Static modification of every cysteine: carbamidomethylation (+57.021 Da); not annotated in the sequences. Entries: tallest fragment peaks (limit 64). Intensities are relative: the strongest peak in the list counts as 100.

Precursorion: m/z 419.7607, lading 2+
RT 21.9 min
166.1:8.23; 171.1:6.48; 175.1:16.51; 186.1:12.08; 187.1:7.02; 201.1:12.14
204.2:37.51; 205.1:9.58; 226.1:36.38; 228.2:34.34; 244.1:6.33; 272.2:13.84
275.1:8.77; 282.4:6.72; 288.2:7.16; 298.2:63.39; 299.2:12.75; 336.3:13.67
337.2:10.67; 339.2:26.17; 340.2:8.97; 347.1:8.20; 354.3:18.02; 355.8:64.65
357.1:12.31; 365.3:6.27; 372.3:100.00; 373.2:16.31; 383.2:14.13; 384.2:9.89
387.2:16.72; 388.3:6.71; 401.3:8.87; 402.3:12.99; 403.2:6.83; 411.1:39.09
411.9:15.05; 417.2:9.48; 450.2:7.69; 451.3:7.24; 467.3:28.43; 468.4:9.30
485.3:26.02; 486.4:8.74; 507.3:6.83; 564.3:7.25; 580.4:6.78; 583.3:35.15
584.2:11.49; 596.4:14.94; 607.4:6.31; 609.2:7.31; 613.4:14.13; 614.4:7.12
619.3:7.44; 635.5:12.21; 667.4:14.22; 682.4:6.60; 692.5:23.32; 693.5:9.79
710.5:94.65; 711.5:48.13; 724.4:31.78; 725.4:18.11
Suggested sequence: KPQIPAGK
Certainty: 99%
Chemical formula: C38H67N11O10; Monoisotopic mass: 837.5072 Da; Error: -0.5 ppm; Explained intensity: 56%; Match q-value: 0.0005; Neutral mass: 837.507 Da
Assignments: 372.3 y4; 710.5 y7; 355.8 y7^2; 711.5 y7+i; 411.1 prec-H2O^2; 204.2 y2; 226.1 b2; 467.3 b4; 485.3 y5; 692.5 b7; 354.3 b3; 373.2 y4+i; 596.4 y6-NH3; 613.4 y6; 336.3 b3-H2O; 635.5 b6; 186.1 y2-H2O; 693.5 b7+i; 468.4 b4+i; 275.1 y3; 486.4 y5+i; 450.2 b4-NH3; 564.3 b5; 614.4 y6+i; 607.4 a6

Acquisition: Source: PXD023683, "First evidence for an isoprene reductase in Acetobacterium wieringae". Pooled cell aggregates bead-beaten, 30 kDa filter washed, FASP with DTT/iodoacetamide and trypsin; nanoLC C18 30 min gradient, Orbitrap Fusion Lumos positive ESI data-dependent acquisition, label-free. Experimental condition: organism: enrichment culture (Acetobacterium wieringae and Comamonas sp.); material: cells; medium: H2/bicarbonate minimal medium; treatment: isoprene; time: 10 days. Proteins were proteolysed with trypsin. Which instrument and fragmentation? Orbitrap Fusion Lumos and HCD. Fragments were measured at unit resolution, so match them within 0.5 m/z.